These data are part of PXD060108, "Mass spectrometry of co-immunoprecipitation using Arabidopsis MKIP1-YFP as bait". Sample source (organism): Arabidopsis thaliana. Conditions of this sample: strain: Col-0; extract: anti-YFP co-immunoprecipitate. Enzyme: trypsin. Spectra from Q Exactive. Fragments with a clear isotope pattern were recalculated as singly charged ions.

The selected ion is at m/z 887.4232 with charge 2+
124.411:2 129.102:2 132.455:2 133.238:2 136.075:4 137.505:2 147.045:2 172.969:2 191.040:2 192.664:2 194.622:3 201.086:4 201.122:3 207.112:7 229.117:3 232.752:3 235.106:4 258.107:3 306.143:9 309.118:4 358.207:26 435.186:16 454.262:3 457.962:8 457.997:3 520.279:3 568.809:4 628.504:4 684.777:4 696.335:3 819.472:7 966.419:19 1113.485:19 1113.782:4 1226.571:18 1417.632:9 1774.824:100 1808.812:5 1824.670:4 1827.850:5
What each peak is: [(358.207, "y4"), (966.419, "y11"), (1113.485, "y12"), (1226.571, "y13"), (235.106, "b2"), (306.143, "b3"), (435.186, "b4"), (129.102, "y1-H2O"), (207.112, "a2")]
First choice: SFAEILFGGVDNGSPGGK + a sodium ion in place of a proton (+21.982 Da) (site open)
Match confidence: 40%
Competing matches: something unlisted (60%)
Neutral mass: 1772.832 Da